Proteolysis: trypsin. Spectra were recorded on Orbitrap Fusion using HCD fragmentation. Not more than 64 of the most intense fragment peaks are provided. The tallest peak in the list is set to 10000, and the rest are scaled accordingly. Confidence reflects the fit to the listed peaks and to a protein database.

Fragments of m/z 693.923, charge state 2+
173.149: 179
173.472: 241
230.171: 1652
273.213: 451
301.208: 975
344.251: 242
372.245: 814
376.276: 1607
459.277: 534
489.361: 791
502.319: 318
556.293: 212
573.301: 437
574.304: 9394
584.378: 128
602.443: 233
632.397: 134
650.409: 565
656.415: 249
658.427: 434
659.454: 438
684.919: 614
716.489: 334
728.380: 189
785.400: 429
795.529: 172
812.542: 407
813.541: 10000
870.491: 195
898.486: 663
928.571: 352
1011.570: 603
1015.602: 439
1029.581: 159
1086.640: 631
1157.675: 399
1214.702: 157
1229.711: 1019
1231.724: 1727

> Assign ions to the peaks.
| m/z | ion |
|---|---|
| 376.276 | y1 +K[TMT6plex] |
| 489.361 | y2 +L |
| 602.443 | y3 +L |
| 716.489 | y5 +GG |
| 813.541 | y6 +P |
| 928.571 | y7 +D |
| 1015.602 | y8 +S |
| 1086.640 | y9 +A |
| 301.208 | b1 +[TMT6plex]-A |
| 372.245 | b2 +A |
| 459.277 | b3 +S |
| 574.304 | b4 +D |
| 728.380 | b6 +PG |
| 785.400 | b7 +G |
| 898.486 | b8 +L |
| 1011.570 | b9 +L |
| 556.293 | b4-H2O |
| 273.213 | a1 |
| 344.251 | a2 |
| 870.491 | a8 |
| 684.919 | precursor-H2O(2+) |
| 230.171 | whole tag |

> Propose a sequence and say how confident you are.
[TMT6plex]-AASDPGGLLK[TMT6plex]
Match probability: 0.99
Next best: none close

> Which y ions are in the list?
y1, y2, y3, y5, y6, y7, y8 and y9.

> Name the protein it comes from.
Fungal lipase-type domain-containing protein (CHLRE_09g390615v5, A0A2K3DE56), residues 386 to 395.

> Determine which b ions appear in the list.
b1, b2, b3, b4, b6, b7, b8 and b9.